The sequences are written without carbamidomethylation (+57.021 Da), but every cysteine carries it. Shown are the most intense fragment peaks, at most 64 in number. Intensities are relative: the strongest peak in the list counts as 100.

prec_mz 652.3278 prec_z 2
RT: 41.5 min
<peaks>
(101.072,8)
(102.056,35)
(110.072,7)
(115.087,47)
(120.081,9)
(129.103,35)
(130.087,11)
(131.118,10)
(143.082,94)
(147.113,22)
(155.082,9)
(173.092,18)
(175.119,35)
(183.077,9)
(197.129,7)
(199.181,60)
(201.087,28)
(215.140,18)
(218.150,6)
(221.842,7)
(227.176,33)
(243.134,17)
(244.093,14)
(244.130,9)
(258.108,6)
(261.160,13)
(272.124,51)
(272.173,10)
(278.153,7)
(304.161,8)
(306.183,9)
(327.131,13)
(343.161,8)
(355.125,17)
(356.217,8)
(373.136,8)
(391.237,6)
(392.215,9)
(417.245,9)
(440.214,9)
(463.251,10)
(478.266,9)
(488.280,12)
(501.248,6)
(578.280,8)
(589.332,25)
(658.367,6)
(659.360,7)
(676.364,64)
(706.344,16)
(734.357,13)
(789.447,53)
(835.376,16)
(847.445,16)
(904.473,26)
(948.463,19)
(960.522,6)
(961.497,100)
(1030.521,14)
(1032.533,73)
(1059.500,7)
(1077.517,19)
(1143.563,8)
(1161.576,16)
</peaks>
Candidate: AAEAGDLSTALER
Reliability: 0.99
Chemical formula: C53H90N16O22
Mass error: -0.4 ppm
Intensity explained: 62%
Source protein: Tetratricopeptide repeat protein 36 (TTC36, A6NLP5)
Neutral mass: 1302.641 Da
What each peak is:
<peaks>
(101.072,8) "?"
(102.056,35) "imm(E)"
(110.072,7) "?"
(115.087,47) "a2+"
(120.081,9) "?"
(129.103,35) "?"
(130.087,11) "?"
(131.118,10) "?"
(143.082,94) "b2+"
(147.113,22) "?"
(155.082,9) "TA-H2O internal"
(173.092,18) "TA internal"
(175.119,35) "y1+"
(183.077,9) "AE-H2O internal"
(197.129,7) "?"
(199.181,60) "?"
(201.087,28) "AE internal"
(215.140,18) "LE-CO internal"
(218.150,6) "?"
(221.842,7) "?"
(227.176,33) "?"
(243.134,17) "LE internal"
(244.093,14) "AGD internal"
(244.130,9) "a3+"
(258.108,6) "EAG internal"
(261.160,13) "?"
(272.124,51) "b3+"
(272.173,10) "?"
(278.153,7) "?"
(304.161,8) "y2+"
(306.183,9) "?"
(327.131,13) "?"
(343.161,8) "b4+"
(355.125,17) "?"
(356.217,8) "?"
(373.136,8) "EAGD internal"
(391.237,6) "?"
(392.215,9) "?"
(417.245,9) "y3+"
(440.214,9) "?"
(463.251,10) "?"
(478.266,9) "?"
(488.280,12) "y4+"
(501.248,6) "?"
(578.280,8) "?"
(589.332,25) "y5+"
(658.367,6) "?"
(659.360,7) "?"
(676.364,64) "y6+"
(706.344,16) "?"
(734.357,13) "?"
(789.447,53) "y7+"
(835.376,16) "?"
(847.445,16) "?"
(904.473,26) "y8+"
(948.463,19) "?"
(960.522,6) "?"
(961.497,100) "y9+"
(1030.521,14) "?"
(1032.533,73) "y10+"
(1059.500,7) "?"
(1077.517,19) "?"
(1143.563,8) "y11-H2O+"
(1161.576,16) "y11+"
</peaks>

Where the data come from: Sample: Homo sapiens. The sample: material: liver tissue; method: LC-MS/MS, Q Exactive HF. Spectra were acquired by HCD fragmentation.